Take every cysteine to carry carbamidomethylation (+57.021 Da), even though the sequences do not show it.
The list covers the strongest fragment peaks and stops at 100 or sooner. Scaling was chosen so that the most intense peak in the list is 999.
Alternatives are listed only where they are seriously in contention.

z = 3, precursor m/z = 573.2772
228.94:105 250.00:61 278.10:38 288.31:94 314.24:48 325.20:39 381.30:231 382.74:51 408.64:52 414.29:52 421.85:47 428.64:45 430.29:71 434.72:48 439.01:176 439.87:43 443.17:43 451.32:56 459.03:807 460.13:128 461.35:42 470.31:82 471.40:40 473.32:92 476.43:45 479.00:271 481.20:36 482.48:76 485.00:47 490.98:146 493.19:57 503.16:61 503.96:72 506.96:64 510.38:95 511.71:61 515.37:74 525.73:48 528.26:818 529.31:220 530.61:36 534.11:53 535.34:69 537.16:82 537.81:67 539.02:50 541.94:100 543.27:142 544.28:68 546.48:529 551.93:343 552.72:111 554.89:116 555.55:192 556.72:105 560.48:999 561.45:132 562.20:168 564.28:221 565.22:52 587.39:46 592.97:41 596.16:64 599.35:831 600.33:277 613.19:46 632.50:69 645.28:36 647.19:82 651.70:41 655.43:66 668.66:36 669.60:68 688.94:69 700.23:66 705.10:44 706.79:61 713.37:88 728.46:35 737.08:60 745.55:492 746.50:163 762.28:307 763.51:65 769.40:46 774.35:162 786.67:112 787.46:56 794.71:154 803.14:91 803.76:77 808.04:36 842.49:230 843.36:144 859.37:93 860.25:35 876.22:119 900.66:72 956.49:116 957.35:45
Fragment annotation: y3 = 381.30 | y4 = 528.26 | y5 = 599.35 | y6 = 762.28 | y7^2 = 439.01 | y13^2 = 745.55 | y14^2 = 803.14 | b5 = 543.27 | b7 = 713.37 | b8 = 842.49 | b9 = 956.49 | b9^2 = 479.00 | b10^2 = 560.48 | b14^2 = 786.67 | y7-NH3 = 859.37 | y4 iso1 = 529.31 | b5 iso1 = 544.28 | b8 iso1 = 843.36 | y7-NH3 iso1 = 860.25 | b9 iso1 = 957.35
ID: IDAKN[+0.9840]GLENYAFSM[+15.9949]K
Probability correct: 0.95
Lower-ranked matches: n/a
Mods: deamidation on N5 and oxidation on M14
Formula: C75H116N18O26S
Calculated mass: 1716.8029 Da
Precursor mass error: +4.0 ppm
Intensity explained: 42%
Cleavages seen: 10 of 14
Neutral mass: 1716.810 Da
Residues whose order the peaks leave open: A3-N5, G6-L7, S13-M14

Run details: Organism: Trypanosoma brucei. Enzymatic digestion was performed using trypsin. MS2 spectra: CID, acquired on LTQ Orbitrap. MS2 resolution: low (0.5 m/z tolerance).